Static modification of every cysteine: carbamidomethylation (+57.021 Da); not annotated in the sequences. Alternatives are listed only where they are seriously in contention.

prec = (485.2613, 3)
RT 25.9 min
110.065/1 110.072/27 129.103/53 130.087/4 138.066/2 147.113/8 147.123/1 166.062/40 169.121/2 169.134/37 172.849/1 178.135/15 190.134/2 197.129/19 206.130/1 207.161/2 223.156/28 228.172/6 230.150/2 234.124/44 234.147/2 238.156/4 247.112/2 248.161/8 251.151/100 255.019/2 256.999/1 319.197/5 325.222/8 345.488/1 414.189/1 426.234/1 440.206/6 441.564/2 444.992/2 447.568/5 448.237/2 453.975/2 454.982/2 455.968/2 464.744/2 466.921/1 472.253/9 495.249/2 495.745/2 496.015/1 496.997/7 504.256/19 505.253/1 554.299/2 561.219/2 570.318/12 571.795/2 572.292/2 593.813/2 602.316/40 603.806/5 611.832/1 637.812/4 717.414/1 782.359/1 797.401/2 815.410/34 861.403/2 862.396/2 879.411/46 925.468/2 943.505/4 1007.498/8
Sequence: LHPVKPMNAM[Oxidation]ATK (0.55); or LHPVKPM[Oxidation]NAMATK (0.45)
The doubt is over which residue is modified.
Protein's organism: Homo sapiens
Precursor neutral mass: 1452.762 Da
Peaks accounted for (best match):
m/z 147.113: y1
m/z 248.161: y2
m/z 319.197: y3
m/z 782.359: y7
m/z 879.411: y8
m/z 440.206: y8^2
m/z 1007.498: y9
m/z 504.256: y9^2
m/z 602.316: y11^2
m/z 447.568: y12^3
m/z 251.151: b2
m/z 603.806: b11^2
m/z 129.103: y1-18
m/z 130.087: y1-17
m/z 230.150: y2-18
m/z 815.410: y8-64
m/z 861.403: y8-18
m/z 943.505: y9-64
m/z 495.249: y9-18^2
m/z 495.745: y9-17^2
m/z 570.318: y11-64^2
m/z 223.156: a2
m/z 169.134: internal-PV-28
m/z 197.129: internal-PV
m/z 228.172: internal-VK
m/z 325.222: internal-PVK
m/z 561.219: internal-PMNAM[Oxidation]
m/z 110.072: H immonium

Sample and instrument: Taxon: Homo sapiens. Proteins were digested with trypsin. The data were collected using HCD fragmentation.